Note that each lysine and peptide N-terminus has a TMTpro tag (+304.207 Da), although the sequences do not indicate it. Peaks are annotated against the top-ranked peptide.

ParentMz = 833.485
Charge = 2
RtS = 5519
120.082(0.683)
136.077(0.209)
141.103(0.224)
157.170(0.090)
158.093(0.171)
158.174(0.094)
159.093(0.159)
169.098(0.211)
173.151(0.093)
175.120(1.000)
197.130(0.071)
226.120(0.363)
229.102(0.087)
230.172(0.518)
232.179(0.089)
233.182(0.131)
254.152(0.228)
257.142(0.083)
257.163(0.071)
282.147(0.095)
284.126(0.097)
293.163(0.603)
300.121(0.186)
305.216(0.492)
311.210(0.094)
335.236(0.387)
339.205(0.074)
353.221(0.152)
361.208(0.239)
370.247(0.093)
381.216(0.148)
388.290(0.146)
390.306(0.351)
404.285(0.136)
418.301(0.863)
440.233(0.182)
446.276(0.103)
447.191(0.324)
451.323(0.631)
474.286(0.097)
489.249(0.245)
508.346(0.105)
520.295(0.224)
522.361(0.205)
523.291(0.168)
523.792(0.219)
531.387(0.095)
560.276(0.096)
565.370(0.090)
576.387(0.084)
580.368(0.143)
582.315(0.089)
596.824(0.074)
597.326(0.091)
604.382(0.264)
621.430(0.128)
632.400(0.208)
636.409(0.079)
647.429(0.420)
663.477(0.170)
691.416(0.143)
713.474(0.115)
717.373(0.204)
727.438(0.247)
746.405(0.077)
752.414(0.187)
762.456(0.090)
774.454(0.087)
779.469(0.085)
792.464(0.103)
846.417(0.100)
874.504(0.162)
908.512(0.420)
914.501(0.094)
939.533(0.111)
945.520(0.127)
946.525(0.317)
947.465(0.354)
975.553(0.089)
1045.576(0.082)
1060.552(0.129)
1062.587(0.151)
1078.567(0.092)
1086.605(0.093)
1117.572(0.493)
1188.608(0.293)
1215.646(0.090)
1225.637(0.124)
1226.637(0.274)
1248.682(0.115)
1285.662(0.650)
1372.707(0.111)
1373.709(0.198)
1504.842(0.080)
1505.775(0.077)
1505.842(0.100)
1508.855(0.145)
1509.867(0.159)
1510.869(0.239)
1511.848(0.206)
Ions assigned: y1+ (451.323), y2+ (580.368), y3+ (727.438), y4+ (874.504), y5+ (975.553), y6+ (1062.587), b1+ (418.301), b2+ (604.382), b3+ (691.416), b4+ (792.464), b5+ (939.533), b6+ (1086.605), b7+ (1215.646), b4-H2O+ (774.454), a1+ (390.306), a2+ (576.387), imm(F) (120.082), imm(W) (159.093), whole tag (305.216)
Assignment: LWSTFFEK
Confidence in the match: 99%
Mods: only the fixed ones
Molecular formula: C69[13C]14H122N12[15N]4O19
Calculated monoisotopic mass: 1664.9423 Da
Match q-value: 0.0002
Taxon: Mus musculus
Observed mass: 1664.955 Da
Order not shown by the fragments: none

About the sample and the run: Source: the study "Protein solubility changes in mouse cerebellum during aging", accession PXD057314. organism=Mus musculus. Sample conditions: run type: fraction series; material: cerebellum; fraction: 54. The proteins were cleaved with trypsin. Note that the data were acquired on Orbitrap Exploris 480 with HCD fragmentation.